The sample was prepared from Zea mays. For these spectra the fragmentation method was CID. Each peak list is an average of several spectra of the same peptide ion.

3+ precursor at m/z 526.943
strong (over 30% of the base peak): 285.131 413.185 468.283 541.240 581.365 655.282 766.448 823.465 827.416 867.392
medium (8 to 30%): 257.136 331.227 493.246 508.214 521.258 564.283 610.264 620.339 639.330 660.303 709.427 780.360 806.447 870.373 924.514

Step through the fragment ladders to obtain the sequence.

From precursor m/z 526.943 and charge 3+, the neutral mass comes to 1577.807 Da.

y ions read from the C-terminal end; the starting point is water plus a proton (19.018):
y? 331.227: +312.209 = perhaps R + R
y? 468.283: +137.056 = H
y? 581.365: +113.082 = L/I
y? 709.427: +128.062 = Q
y? 766.448: +57.021 = G
y? 823.465: +57.017 = G
y? 924.514: +101.049 = T
The whole peptide (MH+) lies 654.30 above the last y ion, matching an unread stretch

b fragments, read from the N-terminus, starting with one proton (1.007):
b2 285.131: +284.124 = perhaps F + H (order unknown)
b3 413.185: +128.054 = Q
b4 541.240: +128.055 = Q
b5 655.282: +114.042 = N
b? 870.373: +215.091 = perhaps N + T, or Q + S (order unknown)

Sequence with mass gaps: <gap 284.124>QQNTGGQLH<gap 312.209>. L stands for leucine or isoleucine, which have the same mass.

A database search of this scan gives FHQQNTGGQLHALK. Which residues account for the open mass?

Gap 284.124 -> FH (284.127)
Gap 312.209 -> ALK (312.216)
Its calculated mass is 1577.806 Da, and the precursor gives 1577.807.

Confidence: secure
Ions assigned: 331.227 (y(3) +ALK), 468.283 (y(4) +H), 581.365 (y(5) +L), 709.427 (y(6) +Q), 766.448 (y(7) +G), 823.465 (y(8) +G), 924.514 (y(9) +T), 285.131 (b(2) +FH), 413.185 (b(3) +Q), 541.240 (b(4) +Q), 655.282 (b(5) +N), 870.373 (b(8) +TGG), 660.303 (b(12)++), 806.447 (y(8)-NH3), 639.330 (y(12)-NH3++), 257.136 (a(2)), 521.258 (parent-NH3+++), 508.214 (internal HQQN)